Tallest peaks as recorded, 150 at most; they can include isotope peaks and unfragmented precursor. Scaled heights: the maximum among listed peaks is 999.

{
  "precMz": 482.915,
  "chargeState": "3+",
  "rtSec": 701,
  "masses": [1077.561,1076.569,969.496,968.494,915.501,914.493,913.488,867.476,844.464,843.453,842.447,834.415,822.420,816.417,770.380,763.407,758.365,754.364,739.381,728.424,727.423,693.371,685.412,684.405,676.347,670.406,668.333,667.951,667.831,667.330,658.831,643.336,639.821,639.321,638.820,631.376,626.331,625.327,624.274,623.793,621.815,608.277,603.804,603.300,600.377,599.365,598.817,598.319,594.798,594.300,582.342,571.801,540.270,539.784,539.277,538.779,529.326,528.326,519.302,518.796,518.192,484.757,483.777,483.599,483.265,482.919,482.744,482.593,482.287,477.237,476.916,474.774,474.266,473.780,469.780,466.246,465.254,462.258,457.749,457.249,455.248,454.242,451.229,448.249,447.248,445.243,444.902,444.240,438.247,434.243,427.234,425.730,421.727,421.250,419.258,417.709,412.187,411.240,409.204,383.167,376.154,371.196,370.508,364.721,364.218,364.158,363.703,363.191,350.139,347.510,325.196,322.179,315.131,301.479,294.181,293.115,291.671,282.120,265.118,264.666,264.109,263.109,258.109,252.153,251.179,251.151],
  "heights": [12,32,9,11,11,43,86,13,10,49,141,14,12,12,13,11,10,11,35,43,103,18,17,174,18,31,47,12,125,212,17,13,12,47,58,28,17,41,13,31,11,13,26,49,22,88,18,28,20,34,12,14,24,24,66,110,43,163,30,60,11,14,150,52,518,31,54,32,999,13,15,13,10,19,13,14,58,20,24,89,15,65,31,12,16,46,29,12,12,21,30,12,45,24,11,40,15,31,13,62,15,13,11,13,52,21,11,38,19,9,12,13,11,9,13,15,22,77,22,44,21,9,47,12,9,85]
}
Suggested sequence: LGAEYADGAAPQKR (prob. 0.99)
Modifications: none; Elemental formula: C62H99N19O21; Protein match: Dipeptidase (MXAN_6589, Q1CY13); Taxon: Myxococcus xanthus; Residues whose order the peaks leave open: P11-R14
Peak identities:
ion	m/z
y13^2	667.330
y4	528.326
y8	842.447
y13^2 13C	667.831
y10^2	538.779
y7	727.423
y9^2	457.249
y5	599.365
y9	913.488
y10^2 13C	539.277
y12^2	638.820
y7^2	364.218
y8 13C	843.453
y11^2	603.300
y12^2 13C	639.321
y13^2 13C2	668.333
int. GAE	258.109
y8^2	421.727
y4^2	264.666
y9 13C	914.493
y4 13C	529.326
y7 13C	728.424
y11-18^2	594.300
y6	670.406
precursor^3	482.919
y11^2 13C	603.804
y9^2 13C	457.749
y5-17^2	291.671
int. EY-28	265.118
y11-18^2 13C	594.798
int. YAD	350.139
int. EY	293.115
precursor-18^3	476.916
y7^2 13C	364.721
b4	371.196
precursor-17^3	477.237
y12^2 13C2	639.821
y5-17	582.342
int. ADGA	315.131
y9 13C2	915.501

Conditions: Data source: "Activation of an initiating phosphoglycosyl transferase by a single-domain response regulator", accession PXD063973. The sample is from Myxococcus xanthus DK 1622. Conditions of this sample: strain: DK1622 background; material: cells. Protease for the digest: trypsin. Instrument = Orbitrap Exploris 480; fragmentation = HCD.